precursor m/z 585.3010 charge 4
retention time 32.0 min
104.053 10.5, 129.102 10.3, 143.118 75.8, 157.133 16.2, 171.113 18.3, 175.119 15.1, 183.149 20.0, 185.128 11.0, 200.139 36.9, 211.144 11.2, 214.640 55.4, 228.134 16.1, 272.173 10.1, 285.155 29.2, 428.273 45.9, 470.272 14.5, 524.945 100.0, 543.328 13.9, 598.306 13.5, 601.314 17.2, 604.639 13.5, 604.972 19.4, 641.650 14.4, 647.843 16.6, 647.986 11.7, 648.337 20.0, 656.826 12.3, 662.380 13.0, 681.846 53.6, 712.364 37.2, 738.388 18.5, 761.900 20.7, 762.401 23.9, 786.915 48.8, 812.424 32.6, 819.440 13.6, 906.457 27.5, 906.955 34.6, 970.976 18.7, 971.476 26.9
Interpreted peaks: 175.12 y1+, 428.27 y3+, 214.64 y3++, 598.31 y10++, 647.84 y11++, 712.36 y12++, 761.90 y13++, 812.42 y14++, 906.46 y16++, 604.64 y16+++, 970.98 y17++, 171.11 b2+, 285.16 b3+, 143.12 a2+, 200.14 int AK, 228.13 int IN, 104.05 immonium M, 604.97 y16+++ isotope, 762.40 y13++ isotope, 906.96 y16++ isotope, 971.48 y17++ isotope
Sequences that fit: {"GINLEGMTVEVAKHMNADPRR": "99%"}
Elemental formula: C97H164N32O31S2; Monoisotopic mass: 2337.1682 Da; Precursor mass error: +2.9 ppm; Intensity explained: 58%; Cleavages seen: 11 of 20; Protein match: OsmC family protein (Amuc_0342, B2UMX5); Position in protein: 66-86; Taxon: Akkermansia muciniphila

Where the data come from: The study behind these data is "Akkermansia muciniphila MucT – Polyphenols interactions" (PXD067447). This one is from Akkermansia muciniphila ATCC BAA-835. Sample details: strain: MucT (ATCC BAA-835); material: cells; medium: basal medium; treatment: vehicle control; time: 21 h. Digestion of the proteins employed trypsin. Run on Orbitrap Exploris 480, fragmented with HCD.